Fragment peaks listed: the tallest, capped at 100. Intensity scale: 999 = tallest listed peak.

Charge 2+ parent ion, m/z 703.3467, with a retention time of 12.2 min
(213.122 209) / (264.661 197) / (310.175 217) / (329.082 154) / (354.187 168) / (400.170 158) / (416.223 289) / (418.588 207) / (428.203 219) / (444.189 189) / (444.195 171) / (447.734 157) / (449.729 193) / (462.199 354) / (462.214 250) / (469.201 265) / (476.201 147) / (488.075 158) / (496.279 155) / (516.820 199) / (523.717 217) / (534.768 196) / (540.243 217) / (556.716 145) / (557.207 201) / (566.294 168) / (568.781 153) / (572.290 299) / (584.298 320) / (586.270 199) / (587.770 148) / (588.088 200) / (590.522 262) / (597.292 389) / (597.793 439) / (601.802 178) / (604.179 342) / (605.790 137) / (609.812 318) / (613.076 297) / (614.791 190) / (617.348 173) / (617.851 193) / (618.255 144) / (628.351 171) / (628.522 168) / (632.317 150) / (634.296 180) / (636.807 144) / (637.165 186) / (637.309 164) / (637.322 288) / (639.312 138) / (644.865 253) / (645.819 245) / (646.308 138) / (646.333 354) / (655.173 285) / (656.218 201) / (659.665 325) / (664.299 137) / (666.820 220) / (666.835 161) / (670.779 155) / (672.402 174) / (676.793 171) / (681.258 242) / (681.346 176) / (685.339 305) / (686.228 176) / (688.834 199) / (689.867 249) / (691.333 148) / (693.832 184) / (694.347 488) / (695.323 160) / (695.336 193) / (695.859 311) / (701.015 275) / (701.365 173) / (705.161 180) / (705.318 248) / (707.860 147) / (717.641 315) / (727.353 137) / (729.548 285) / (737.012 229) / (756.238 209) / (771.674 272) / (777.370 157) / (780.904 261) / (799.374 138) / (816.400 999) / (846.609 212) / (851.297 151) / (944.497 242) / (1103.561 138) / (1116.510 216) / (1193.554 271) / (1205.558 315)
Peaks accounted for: 213.122 y(2) | 444.189 b(4)-H2O | 462.199 b(4) | 566.294 y(5)-H2O | 572.290 b(5)-H2O | 597.292 b(10)^2 | 597.793 b(10)^2 M+1 | 636.807 b(11)-H2O^2 | 637.309 b(11)-NH3^2 | 645.819 b(11)^2 | 691.333 b(6) | 694.347 precursor-H2O^2 | 799.374 y(7)-NH3 | 816.400 y(7) | 944.497 y(8) | 1193.554 b(10)
Best candidate: STSWKTMRQSPP
Confidence: probable, 90%
Formula: C60H96N18O19S
Calculated mass: 1404.6820 Da
Error: -2.2 ppm
Intensity explained: 22%
Protein's organism: Mus musculus
Residues the ladder does not order: S1-W4, M7-S10

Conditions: The analysed material came from Mus musculus. Conditions of this sample: material: liver; extract: endogenous peptide extract. The analysis was done without digesting the sample with a protease. Recorded on timsTOF HT.